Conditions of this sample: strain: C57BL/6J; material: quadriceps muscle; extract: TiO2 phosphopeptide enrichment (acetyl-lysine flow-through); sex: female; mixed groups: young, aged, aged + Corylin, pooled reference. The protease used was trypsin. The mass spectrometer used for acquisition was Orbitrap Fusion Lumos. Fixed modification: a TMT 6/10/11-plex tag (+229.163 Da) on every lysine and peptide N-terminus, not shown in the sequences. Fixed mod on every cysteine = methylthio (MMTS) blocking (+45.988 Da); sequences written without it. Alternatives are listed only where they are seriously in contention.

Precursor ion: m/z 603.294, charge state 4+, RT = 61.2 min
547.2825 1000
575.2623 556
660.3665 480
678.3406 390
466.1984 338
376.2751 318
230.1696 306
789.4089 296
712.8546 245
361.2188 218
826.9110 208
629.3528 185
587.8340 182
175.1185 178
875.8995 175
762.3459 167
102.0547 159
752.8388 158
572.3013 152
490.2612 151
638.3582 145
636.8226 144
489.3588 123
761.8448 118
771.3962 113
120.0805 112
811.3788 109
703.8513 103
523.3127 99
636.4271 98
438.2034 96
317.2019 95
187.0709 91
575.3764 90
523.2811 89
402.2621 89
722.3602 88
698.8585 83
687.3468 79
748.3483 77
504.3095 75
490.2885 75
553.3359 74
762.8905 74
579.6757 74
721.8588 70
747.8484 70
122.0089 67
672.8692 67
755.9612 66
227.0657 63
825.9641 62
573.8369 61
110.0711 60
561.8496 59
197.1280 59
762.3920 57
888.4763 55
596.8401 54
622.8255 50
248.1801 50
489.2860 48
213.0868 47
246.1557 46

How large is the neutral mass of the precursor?
The calculation (m/z − 1.00728) × 4 returns 2409.147 Da.

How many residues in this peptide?
16 residues in total.

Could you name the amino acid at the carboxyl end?
Arginine, i.e. R.

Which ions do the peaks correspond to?
547.28 y5
660.37 y6
678.34 b7-18^2
230.17 cleaved tag
789.41 y7
712.85 b8-98^2
361.22 y3
826.91 b10-98^2
587.83 b6-98^2
175.12 y1
875.90 b10^2
762.35 b8^2 M+1
102.05 imm E
752.84 b8-18^2
572.30 b5^2
490.26 y4
638.36 b7-98^2
636.82 b6^2
761.84 b8^2
771.40 y7-18
120.08 imm F
811.38 b9^2
523.31 b5-98^2
187.07 int. GE
402.26 b3-98^2
687.35 b7^2
762.89 b9-98^2 M+1
762.39 b9-98^2
888.48 y8

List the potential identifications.
KFS[+79.9663]NQETCVEIGESVR
Confidence: 99%

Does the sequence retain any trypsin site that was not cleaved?
The sequence shows 1: after K1.

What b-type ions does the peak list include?
b5, b6, b7, b8, b9 and b10.

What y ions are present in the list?
y1, y3, y4, y5, y6, y7 and y8.